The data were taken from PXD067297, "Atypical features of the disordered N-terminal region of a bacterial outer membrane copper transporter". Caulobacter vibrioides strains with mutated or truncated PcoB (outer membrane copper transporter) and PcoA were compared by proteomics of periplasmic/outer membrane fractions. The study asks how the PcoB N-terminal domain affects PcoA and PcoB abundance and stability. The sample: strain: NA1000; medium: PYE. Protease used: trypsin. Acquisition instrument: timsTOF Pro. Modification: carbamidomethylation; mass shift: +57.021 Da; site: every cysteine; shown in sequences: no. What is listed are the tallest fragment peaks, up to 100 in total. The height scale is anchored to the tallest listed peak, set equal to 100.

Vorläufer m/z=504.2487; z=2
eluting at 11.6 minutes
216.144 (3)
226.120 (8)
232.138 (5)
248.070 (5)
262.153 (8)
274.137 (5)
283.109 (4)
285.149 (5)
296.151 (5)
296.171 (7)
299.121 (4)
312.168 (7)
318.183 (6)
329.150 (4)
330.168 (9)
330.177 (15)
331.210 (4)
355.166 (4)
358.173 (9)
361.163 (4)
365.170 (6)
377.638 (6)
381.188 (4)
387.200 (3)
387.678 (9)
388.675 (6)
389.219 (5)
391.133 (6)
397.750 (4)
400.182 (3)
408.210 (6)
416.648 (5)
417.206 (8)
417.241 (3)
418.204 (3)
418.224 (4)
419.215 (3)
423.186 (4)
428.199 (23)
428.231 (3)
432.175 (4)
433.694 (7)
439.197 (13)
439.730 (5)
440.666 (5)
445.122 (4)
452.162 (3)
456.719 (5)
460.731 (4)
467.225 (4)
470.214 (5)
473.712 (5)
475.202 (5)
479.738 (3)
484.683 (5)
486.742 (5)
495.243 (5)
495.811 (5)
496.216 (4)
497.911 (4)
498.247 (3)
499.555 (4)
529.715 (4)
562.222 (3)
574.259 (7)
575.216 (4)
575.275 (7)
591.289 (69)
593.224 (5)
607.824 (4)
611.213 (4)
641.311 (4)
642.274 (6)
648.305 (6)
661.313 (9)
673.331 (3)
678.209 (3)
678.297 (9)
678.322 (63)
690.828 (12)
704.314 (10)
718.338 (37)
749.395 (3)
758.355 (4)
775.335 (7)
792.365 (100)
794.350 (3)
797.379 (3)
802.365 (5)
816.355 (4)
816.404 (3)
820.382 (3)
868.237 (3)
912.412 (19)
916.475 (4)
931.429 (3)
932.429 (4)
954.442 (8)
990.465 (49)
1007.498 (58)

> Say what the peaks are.
ion	m/z
y_7	792.365
y_5	591.289
y_6	678.322
b_3	330.177
y_7-H2O++	387.678
b_4	417.206
y_7-NH3	775.335
y_5-NH3	574.259
b_3-H2O	312.168
b_7++	388.675
y_5++	296.151
y_2	232.138
parent-H2O++	495.243
y_8++	460.731
b_8-NH3	816.355
b_7-H2O	758.355
b_4-NH3	400.182

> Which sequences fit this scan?
  SKNSPFDGR [0.98]